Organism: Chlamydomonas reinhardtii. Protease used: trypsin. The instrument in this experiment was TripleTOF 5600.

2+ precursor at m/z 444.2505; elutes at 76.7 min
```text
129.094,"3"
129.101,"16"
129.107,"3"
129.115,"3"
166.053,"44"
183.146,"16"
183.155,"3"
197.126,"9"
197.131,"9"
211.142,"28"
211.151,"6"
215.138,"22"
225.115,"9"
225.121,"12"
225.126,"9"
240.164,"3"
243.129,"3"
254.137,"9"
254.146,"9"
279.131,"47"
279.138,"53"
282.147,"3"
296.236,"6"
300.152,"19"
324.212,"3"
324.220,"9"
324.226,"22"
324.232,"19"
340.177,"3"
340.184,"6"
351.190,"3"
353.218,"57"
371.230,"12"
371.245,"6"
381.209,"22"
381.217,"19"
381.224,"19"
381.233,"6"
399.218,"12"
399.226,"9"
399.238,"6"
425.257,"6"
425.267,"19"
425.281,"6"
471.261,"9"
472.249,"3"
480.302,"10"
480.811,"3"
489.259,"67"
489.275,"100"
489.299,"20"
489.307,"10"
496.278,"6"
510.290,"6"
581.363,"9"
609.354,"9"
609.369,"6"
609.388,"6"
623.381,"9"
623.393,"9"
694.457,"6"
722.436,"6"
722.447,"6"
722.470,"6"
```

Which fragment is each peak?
{"166.053": "y(1) +M[Oxidation]", "279.138": "y(2) +I", "489.275": "y(4) +PI", "243.129": "b(2) +EL", "300.152": "b(3) +G", "399.226": "b(4) +V", "496.278": "b(5) +P", "609.354": "b(6) +I", "722.447": "b(7) +I", "471.261": "y(4)-H2O", "225.121": "b(2)-H2O", "282.147": "b(3)-H2O", "381.217": "b(4)-H2O", "215.138": "a(2)", "371.230": "a(4)", "581.363": "a(6)", "324.226": "internal PII"}

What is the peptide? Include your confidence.
ELGVPIIM[Oxidation] (0.99)

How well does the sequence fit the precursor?
By calculation the m/z is 444.2490, which means an error of +3.4 ppm.

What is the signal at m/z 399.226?
m/z 399.226: b(4), the first 4 residues (ELGV), charge 1+.